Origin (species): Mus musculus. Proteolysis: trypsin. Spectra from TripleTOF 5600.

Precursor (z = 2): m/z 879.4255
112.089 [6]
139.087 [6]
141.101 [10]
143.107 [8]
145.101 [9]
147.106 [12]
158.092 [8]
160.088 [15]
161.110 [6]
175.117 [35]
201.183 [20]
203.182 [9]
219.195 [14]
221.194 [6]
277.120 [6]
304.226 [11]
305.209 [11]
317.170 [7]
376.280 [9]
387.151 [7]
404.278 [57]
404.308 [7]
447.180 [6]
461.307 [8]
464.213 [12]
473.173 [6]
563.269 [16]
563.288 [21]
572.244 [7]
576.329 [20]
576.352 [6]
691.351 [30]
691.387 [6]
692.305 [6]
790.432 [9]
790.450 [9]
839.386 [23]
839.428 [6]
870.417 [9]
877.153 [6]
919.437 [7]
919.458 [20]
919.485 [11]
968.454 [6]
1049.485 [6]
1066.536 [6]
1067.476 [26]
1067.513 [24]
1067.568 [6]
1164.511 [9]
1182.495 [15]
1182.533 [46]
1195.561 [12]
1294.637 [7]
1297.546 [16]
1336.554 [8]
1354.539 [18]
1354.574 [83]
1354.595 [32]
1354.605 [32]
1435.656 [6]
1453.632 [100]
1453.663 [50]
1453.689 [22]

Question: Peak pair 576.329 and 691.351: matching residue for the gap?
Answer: Measured gap 115.022 versus residue mass 115.027: a match to aspartate (D).

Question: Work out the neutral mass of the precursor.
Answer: The value is 1756.836 Da, the product of (m/z − 1.00728) and 2.

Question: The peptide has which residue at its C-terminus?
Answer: R, arginine.

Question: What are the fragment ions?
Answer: 175.117 (y1 +R); 464.213 (y4 +SSD); 563.269 (y5 +V); 839.386 (y7 +FE); 1067.513 (y9 +VE); 1182.533 (y10 +D); 1297.546 (y11 +D); 1354.574 (y12 +G); 404.278 (b1 +[iTRAQ8plex]-V); 461.307 (b2 +G); 576.329 (b3 +D); 691.351 (b4 +D); 790.432 (b5 +V); 919.458 (b6 +E); 1066.536 (b7 +F); 1195.561 (b8 +E); 1294.637 (b9 +V); 158.092 (y1-NH3); 447.180 (y4-NH3); 1049.485 (y9-H2O); 1164.511 (y10-H2O); 1336.554 (y12-H2O); 376.280 (a1); 870.417 (precursor-H2O++); 387.151 (internal-GDDV); 305.209 (tag ion)

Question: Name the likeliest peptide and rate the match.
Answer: [iTRAQ8plex]-VGDDVEFEVSSDR
Conf.: firm, 99%
Competing matches: none

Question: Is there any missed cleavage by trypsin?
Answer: Zero.